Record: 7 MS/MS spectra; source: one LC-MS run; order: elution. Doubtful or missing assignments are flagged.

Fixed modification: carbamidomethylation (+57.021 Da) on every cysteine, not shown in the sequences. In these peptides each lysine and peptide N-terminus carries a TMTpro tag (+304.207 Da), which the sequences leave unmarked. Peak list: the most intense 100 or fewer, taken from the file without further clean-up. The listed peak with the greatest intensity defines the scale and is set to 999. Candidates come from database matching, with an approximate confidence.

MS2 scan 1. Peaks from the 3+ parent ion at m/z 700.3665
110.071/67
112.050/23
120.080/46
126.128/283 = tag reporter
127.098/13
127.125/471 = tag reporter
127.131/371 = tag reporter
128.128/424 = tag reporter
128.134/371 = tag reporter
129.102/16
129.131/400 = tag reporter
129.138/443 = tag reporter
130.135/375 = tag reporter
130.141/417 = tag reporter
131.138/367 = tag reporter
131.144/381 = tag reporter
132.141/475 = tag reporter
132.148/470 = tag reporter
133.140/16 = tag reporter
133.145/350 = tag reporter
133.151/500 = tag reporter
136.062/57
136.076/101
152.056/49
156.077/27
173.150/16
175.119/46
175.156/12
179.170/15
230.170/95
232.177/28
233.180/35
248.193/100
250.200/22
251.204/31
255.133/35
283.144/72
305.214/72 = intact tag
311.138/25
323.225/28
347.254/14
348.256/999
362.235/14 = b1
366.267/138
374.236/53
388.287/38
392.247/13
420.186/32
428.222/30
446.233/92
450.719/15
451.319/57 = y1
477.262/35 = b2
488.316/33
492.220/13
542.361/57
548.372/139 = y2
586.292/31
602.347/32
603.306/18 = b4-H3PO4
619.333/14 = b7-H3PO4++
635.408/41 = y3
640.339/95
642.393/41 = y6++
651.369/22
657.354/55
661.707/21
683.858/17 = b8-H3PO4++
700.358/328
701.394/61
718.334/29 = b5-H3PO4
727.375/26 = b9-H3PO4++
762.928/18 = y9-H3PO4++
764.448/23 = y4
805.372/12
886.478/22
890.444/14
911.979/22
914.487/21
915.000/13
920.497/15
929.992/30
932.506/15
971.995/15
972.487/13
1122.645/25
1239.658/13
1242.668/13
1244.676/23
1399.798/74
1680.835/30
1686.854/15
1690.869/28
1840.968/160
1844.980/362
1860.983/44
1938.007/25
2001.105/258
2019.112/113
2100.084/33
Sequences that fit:
#1 GDGS[Phospho]DSKESPK (90%)
Modifications: phosphorylation on S4 | Elemental formula: C67[13C]21H147N16[15N]6O33P | Theoretical neutral mass: 2098.0765 Da | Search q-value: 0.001 | Observed mass: 2098.078 Da

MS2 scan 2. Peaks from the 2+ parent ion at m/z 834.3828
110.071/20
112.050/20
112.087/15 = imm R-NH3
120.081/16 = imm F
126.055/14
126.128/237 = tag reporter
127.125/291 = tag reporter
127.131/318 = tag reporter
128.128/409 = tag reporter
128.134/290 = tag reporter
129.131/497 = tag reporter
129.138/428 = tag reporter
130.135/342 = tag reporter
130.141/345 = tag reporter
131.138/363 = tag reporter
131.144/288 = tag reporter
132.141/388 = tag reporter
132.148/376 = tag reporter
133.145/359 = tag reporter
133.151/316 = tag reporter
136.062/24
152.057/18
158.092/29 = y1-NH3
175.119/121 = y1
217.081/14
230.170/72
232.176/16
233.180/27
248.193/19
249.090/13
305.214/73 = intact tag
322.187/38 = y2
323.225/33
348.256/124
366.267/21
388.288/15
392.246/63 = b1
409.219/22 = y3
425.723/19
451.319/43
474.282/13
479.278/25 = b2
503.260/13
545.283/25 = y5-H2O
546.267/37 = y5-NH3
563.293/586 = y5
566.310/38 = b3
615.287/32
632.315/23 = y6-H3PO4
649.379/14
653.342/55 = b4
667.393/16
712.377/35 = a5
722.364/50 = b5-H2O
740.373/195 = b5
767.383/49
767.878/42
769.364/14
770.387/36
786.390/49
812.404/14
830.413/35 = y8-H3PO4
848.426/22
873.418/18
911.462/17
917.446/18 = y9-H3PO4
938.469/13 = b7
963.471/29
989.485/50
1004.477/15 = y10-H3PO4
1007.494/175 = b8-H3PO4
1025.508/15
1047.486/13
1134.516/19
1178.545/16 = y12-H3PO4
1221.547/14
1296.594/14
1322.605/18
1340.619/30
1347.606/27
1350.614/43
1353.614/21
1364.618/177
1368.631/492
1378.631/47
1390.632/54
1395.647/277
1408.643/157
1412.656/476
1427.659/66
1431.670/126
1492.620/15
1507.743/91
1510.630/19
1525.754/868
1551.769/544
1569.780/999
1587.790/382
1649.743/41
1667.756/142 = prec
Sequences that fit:
#1 SSSSSPTS[Phospho]PGSFR (99%)
Modifications: phosphorylation on S8 | Elemental formula: C60[13C]7H108N17[15N]2O28P | Theoretical neutral mass: 1666.7524 Da | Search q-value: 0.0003 | Observed mass: 1666.751 Da

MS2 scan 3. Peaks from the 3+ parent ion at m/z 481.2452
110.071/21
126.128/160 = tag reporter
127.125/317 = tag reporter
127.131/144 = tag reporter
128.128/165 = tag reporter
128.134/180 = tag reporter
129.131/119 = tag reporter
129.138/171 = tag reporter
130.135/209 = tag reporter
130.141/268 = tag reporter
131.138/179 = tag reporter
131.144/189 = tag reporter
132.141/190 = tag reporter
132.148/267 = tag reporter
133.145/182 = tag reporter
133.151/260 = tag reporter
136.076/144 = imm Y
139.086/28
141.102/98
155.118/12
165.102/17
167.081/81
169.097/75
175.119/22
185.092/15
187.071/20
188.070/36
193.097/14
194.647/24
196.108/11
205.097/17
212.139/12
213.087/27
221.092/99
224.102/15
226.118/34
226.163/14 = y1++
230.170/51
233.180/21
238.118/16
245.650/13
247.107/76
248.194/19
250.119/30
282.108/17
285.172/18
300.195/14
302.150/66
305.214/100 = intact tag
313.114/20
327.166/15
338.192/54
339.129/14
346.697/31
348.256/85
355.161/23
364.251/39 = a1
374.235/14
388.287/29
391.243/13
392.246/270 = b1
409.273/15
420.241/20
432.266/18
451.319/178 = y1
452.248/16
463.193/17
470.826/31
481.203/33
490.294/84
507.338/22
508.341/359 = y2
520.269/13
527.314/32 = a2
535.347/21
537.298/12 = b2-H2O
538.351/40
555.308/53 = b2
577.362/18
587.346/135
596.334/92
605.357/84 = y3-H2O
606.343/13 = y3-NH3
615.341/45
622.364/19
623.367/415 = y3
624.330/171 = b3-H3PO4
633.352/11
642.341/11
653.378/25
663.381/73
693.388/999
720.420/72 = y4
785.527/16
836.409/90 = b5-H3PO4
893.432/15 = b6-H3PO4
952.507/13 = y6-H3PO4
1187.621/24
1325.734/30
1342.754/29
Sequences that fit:
#1 SYS[Phospho]PDGK (99%)
Modifications: phosphorylation on S3 | Elemental formula: C48[13C]14H99N10[15N]4O22P | Theoretical neutral mass: 1440.7147 Da | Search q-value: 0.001 | Observed mass: 1440.714 Da

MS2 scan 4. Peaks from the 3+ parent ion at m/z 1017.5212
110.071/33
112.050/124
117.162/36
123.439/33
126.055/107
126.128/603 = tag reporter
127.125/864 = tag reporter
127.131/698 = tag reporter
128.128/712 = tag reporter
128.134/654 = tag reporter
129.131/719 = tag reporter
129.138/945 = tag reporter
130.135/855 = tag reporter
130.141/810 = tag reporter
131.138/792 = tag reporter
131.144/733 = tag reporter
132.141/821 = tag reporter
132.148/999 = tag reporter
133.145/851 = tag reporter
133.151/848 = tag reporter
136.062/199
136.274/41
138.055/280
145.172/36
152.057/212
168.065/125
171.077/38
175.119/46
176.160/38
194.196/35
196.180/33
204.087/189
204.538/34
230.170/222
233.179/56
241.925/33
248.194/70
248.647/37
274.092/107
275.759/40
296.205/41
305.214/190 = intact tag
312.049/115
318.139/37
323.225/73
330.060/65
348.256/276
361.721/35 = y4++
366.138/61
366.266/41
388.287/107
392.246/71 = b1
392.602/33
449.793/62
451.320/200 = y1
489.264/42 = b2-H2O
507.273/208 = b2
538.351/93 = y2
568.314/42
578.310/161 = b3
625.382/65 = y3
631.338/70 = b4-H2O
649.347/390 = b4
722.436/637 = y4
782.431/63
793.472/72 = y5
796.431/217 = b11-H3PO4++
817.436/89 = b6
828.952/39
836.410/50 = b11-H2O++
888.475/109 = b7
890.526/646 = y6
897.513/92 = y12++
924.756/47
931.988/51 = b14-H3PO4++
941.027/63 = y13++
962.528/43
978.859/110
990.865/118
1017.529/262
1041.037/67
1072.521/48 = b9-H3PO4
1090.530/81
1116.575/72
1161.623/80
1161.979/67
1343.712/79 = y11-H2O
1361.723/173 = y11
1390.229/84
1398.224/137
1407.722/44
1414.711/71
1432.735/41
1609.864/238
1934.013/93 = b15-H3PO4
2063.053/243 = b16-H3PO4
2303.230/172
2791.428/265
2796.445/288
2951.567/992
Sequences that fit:
#1 SDAAPAAS[Phospho]DSKPSSAEPAPSSK (55%)
#2 SDAAPAASDS[Phospho]KPSSAEPAPSSK (45%)
Same sequence; the site is what is uncertain.
Observed mass: 3049.542 Da

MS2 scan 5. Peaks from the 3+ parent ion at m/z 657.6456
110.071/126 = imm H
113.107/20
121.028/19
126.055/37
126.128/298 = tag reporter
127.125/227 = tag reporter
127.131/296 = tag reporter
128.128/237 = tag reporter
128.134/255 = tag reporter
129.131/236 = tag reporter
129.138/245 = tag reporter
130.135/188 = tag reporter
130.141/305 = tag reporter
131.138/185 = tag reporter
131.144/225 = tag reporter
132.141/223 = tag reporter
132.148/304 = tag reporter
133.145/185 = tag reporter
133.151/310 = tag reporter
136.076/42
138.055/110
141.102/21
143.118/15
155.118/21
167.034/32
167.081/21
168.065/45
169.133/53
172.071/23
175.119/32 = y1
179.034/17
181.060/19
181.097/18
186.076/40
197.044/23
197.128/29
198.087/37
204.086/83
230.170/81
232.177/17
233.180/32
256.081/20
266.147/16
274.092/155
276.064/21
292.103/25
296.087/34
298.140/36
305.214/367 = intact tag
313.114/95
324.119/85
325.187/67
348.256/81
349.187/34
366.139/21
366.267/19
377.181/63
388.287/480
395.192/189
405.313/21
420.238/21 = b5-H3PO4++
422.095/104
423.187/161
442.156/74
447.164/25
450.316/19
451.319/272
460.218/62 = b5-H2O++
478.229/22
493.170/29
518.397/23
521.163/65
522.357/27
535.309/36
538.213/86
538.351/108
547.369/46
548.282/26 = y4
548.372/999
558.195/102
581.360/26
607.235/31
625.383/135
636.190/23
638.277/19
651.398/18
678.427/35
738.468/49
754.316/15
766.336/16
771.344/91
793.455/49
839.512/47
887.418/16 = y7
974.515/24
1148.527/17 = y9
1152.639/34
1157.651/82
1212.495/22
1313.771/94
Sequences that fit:
#1 TS[Phospho]IHNFMAHPEFR (45%)
#2 T[Phospho]SIHNFMAHPEFR (40%)
Same sequence; the site is what is uncertain.
Observed mass: 1969.915 Da

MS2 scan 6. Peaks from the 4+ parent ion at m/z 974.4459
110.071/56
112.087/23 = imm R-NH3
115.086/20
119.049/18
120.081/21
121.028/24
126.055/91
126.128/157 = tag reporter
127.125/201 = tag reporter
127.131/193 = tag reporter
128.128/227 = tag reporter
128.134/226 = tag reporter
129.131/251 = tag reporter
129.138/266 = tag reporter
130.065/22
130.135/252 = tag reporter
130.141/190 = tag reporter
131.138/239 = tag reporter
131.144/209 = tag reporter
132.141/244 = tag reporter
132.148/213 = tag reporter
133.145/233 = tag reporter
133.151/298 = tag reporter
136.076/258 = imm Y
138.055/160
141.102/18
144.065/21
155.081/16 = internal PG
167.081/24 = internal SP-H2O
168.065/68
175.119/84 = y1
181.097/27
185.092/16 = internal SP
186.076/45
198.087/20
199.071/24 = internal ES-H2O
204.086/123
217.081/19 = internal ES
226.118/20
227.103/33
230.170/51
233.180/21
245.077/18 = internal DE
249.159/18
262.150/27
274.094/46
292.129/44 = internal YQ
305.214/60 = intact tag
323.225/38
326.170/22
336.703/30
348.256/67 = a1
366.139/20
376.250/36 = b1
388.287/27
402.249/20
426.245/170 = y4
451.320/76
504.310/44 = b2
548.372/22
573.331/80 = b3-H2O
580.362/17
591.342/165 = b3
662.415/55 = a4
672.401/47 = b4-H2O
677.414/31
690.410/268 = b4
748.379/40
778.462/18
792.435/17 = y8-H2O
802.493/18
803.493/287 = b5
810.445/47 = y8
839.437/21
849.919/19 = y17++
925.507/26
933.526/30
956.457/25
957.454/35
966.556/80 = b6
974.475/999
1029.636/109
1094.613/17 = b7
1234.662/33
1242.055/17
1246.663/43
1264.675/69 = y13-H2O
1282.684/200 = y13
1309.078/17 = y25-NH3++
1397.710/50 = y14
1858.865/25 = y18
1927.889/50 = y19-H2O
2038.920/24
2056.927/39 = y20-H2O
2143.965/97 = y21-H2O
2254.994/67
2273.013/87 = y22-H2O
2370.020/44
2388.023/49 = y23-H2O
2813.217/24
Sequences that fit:
#1 AQSVLYQS[Phospho]DLDESESCTAEDGATSRPLSSPPGR (40%)
#2 AQSVLYQSDLDESES[Phospho]CTAEDGATSRPLSSPPGR (30%)
#3 AQSVLYQSDLDES[Phospho]ESCTAEDGATSRPLSSPPGR (15%)
Same sequence; the site is what is uncertain.
Observed mass: 3893.754 Da

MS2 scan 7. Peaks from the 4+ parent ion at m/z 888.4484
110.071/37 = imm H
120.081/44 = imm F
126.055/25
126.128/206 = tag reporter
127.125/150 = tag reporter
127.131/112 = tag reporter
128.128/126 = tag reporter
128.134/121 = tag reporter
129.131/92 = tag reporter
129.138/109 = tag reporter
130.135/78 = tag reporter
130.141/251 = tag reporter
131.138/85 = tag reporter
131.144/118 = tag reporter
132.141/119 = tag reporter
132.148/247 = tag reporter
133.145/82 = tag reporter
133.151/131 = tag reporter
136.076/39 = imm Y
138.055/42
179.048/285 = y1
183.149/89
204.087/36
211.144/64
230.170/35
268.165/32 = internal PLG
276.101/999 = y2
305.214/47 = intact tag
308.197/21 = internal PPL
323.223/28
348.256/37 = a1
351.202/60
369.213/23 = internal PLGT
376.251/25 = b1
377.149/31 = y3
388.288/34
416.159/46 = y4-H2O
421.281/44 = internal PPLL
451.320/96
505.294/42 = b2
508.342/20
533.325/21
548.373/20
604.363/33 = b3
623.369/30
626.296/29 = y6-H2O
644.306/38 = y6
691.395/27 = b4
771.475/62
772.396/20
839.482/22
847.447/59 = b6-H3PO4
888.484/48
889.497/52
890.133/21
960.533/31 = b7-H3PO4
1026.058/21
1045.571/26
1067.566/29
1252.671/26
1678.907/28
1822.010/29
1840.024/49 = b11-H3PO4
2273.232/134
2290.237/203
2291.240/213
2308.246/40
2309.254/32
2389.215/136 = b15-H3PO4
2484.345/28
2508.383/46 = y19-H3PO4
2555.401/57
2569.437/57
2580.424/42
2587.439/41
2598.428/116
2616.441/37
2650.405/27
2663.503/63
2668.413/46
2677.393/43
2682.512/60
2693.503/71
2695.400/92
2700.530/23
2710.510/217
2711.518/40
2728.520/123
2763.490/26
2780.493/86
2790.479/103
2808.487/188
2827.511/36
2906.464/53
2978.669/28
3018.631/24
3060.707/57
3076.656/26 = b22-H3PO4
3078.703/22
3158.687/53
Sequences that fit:
#1 AEVSS[Phospho]SIYFHKPRES[Phospho]PPLLPLGTPC (50%)
#2 AEVSSS[Phospho]IYFHKPRES[Phospho]PPLLPLGTPC (45%)
Same sequence; the site is what is uncertain.
Observed mass: 3549.764 Da

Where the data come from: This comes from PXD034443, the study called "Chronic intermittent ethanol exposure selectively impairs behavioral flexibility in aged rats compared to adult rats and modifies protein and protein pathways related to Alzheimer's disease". Biological source: Rattus norvegicus. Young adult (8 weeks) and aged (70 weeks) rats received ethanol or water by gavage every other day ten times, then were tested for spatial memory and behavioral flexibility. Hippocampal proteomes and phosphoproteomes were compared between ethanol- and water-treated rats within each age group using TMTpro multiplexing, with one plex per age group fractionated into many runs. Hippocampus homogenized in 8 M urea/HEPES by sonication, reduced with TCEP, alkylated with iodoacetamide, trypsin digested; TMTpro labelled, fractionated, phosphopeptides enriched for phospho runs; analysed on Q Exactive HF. Sample details: material: hippocampus; time: aged (70 weeks old at start); extract: phosphopeptide enrichment; tmt mix: ethanol gavage and water gavage rats; fraction: 5. Digestion of the proteins employed trypsin. Recorded on Q Exactive HF.